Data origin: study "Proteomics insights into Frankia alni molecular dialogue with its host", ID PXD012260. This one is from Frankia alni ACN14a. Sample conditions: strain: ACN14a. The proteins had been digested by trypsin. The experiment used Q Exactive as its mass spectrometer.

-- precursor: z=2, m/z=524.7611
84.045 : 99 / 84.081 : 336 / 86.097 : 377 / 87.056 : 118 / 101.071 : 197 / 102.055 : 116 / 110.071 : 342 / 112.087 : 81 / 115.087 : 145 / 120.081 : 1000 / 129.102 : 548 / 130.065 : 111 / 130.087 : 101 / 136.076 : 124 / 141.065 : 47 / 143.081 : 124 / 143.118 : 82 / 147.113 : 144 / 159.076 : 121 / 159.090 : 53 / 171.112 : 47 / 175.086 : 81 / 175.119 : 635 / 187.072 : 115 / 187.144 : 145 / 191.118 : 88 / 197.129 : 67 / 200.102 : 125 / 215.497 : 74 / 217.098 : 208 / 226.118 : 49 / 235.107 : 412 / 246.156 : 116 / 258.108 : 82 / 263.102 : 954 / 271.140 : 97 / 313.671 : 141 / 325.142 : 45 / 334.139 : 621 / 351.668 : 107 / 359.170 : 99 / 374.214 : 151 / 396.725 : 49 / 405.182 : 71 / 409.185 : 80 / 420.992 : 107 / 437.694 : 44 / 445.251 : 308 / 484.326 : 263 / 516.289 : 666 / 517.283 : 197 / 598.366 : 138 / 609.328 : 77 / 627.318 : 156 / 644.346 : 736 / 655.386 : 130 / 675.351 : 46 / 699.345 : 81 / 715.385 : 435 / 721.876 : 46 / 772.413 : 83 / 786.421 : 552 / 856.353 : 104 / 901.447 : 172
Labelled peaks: y1 +R 175.119, y2 +A 246.156, y3 +Q 374.214, y4 +A 445.251, y5 +A 516.289, y6 +Q 644.346, y7 +A 715.385, y8 +A 786.421, y9 +D 901.447, b2 +FD 263.102, b3 +A 334.139, y6-NH3 627.318, a2 235.107, internal AA-CO 115.087, internal AA 143.081, internal DA-CO 159.076, internal DA 187.072, internal AQ 200.102, internal DAA 258.108, internal AAQ 271.140, Imm-Q-NH3 84.045, Imm-Q 101.071, Imm-R-NH3 112.087, Imm-F 120.081
Interpretation: FDAAQAAQAR [almost certain, 99%]
Error: -2.0 ppm
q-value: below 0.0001
Organism: Frankia alni
Precursor neutral mass: 1047.508 Da
Residues whose order the peaks leave open: none